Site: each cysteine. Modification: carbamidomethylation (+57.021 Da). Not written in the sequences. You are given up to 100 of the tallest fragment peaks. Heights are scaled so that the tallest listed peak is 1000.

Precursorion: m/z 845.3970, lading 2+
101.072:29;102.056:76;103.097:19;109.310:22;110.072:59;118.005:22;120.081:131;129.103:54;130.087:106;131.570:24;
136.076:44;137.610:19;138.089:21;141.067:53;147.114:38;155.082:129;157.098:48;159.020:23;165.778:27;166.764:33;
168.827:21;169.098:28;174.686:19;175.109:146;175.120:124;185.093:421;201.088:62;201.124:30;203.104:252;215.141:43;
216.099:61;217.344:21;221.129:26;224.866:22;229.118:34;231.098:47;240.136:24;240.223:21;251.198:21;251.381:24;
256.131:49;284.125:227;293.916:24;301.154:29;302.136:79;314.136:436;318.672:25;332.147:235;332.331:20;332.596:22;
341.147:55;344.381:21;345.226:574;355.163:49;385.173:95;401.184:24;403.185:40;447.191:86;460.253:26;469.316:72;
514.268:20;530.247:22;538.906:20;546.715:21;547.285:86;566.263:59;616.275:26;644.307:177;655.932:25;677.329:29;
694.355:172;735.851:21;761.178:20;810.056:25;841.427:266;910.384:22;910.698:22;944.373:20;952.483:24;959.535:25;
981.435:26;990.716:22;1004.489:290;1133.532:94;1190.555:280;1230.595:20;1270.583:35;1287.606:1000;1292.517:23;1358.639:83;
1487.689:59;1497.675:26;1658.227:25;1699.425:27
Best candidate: TTEAPGEYFFSDGIR, probability 0.99
Mods: none
Formula: C76H108N18O26
Error: +6.6 ppm
Explained intensity: 76%
Backbone bonds with an ion: 12 of 14
Organism: Homo sapiens
Residues the ladder does not order: G13-I14
Identified fragments: 1287.606 y11+; 345.226 y3+; 314.136 b3-H2O+; 185.093 b2-H2O+; 1004.489 y8+; 1190.555 y10+; 841.427 y7+; 203.104 b2+; 332.147 b3+; 284.125 internal-PGE; 644.307 y11++; 694.355 y6+; 175.109 a2+; 120.081 immonium F; 155.082 internal-PG; 175.120 y1+; 385.173 b4-H2O+; 1133.532 y9+; 447.191 internal-PGEY; 547.285 y5+; 1358.639 y12+; 302.136 internal-TEA; 102.056 immonium E; 201.088 internal-EA; 1487.689 y13+; 355.163 internal-EAPG; 231.098 internal-TE; 136.076 immonium Y; 403.185 b4+; 1270.583 y11-NH3+; 677.329 y6-NH3+; 169.098 internal-AP; 460.253 y4+

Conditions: The sample comes from Homo sapiens. Ion dissociation was performed by HCD.